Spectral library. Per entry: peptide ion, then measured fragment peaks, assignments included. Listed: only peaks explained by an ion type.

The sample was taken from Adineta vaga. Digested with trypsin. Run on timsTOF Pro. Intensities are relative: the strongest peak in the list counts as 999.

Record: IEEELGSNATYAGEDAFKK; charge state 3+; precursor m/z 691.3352
215.138	77	a_2
243.135	224	b_2
372.177	85	b_3
493.314	125	y_4
501.225	281	b_4
586.308	114	a_5
608.343	87	y_5
614.309	93	b_5
758.365	73	b_7
794.406	622	y_7
906.442	234	y_17-H2O++
1028.509	255	y_9
1129.554	243	y_10
1384.649	164	y_13-NH3
1440.679	144	y_14-H2O
1458.685	999	y_14
1553.770	119	y_15-H2O
1571.768	278	y_15
1682.825	244	y_16-H2O
1700.805	253	y_16
1811.862	231	y_17-H2O
1829.857	659	y_17
Match confidence: 0.99

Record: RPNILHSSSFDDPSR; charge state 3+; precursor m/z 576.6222
359.205	254	y_3
453.294	99	a_4
474.233	50	y_4
481.287	53	b_4
566.380	90	a_5
567.747	44	y_10++
589.259	48	y_5
594.373	353	b_5
618.807	22	b_11-H2O++
619.305	56	b_11-NH3++
676.322	38	b_12-H2O++
685.325	112	b_12++
731.430	234	b_6
818.464	92	b_7
823.357	160	y_7
887.487	68	b_8-H2O
910.393	139	y_8
979.411	39	y_9-H2O
992.526	76	b_9
997.423	131	y_9
1369.649	226	b_12
1727.850	999	prec
Match confidence: 0.99

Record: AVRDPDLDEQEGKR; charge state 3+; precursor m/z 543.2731
303.210	14	y_2
327.217	16	b_3
343.210	19	y_3-NH3
360.237	105	y_3
373.696	65	y_6++
422.696	11	y_7-NH3++
442.242	72	b_4
471.267	40	y_4-H2O
472.253	12	y_4-NH3
484.216	25	int. RDPD
487.748	35	y_8++
489.278	233	y_4
506.246	28	b_9++
539.296	15	b_5
561.768	14	b_10-NH3++
570.268	15	b_10++
599.329	13	y_5-H2O
600.309	115	y_5-NH3
617.337	260	y_5
654.322	785	b_6
728.363	138	y_6-H2O
739.409	20	a_7
746.380	240	y_6
767.405	167	b_7
844.379	54	y_7-NH3
861.407	234	y_7
882.432	307	b_8
974.490	36	y_8
983.477	34	a_9
1011.472	119	b_9
1139.527	40	b_10
1186.578	54	y_10
1301.611	22	y_11
1440.688	40	y_12-NH3
1457.704	78	y_12
1556.766	35	y_13
1627.807	999	prec
Match confidence: 0.99

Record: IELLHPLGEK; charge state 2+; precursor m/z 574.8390
215.140	48	a_2
235.120	30	int. HP
243.135	164	b_2
333.178	77	y_3
338.209	24	b_3-H2O
356.220	155	b_3
364.235	48	int. LLH
397.210	75	int. PLGE
446.262	123	y_4
461.288	28	int. LLHP
493.277	106	int. ELLH
525.305	64	y_5-H2O
543.315	999	y_5
578.368	120	a_5
606.363	125	b_5
662.363	255	y_6-H2O
680.373	480	y_6
793.457	266	y_7
816.496	30	b_7
873.520	29	b_8
888.525	27	y_8-H2O
906.542	504	y_8
1017.574	178	y_9-H2O
1035.586	290	y_9
1148.669	406	prec
Match confidence: 0.99